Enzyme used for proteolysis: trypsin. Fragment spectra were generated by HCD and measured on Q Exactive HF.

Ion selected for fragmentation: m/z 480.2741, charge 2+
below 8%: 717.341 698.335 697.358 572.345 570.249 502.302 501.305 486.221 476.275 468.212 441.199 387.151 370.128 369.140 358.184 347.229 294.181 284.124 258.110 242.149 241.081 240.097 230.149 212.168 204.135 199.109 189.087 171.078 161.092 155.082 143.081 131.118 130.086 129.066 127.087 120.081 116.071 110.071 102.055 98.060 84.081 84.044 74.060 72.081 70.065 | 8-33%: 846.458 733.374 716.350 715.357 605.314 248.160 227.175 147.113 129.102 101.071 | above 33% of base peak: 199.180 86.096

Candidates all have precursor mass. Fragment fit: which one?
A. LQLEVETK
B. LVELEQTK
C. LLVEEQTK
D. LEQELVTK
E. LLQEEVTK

Final answer: E, LLQEEVTK. Matching the b and y ions to the spectrum gives 6 for A, 3 for B, 5 for C, 4 for D and 8 for E.

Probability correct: 0.99
What each peak is: y1 147.113, y2 248.160, y3 347.229, y4 476.275, y5 605.314, y6 733.374, y7 846.458, b2 227.175, y1-18 129.102, y1-17 130.086, y2-18 230.149, y6-18 715.357, y6-17 716.350, y6-18(2+) 358.184, a2 199.180, internal QE-18 240.097, internal LQ 242.149, internal QE 258.110, internal QEE-18 369.140, internal QEE 387.151, internal QEEV 486.221, imm(V) 72.081, imm(T) 74.060, imm(E-18) 84.044, imm(K-17) 84.081, imm(L/I) 86.096, imm(Q) 101.071, imm(E) 102.055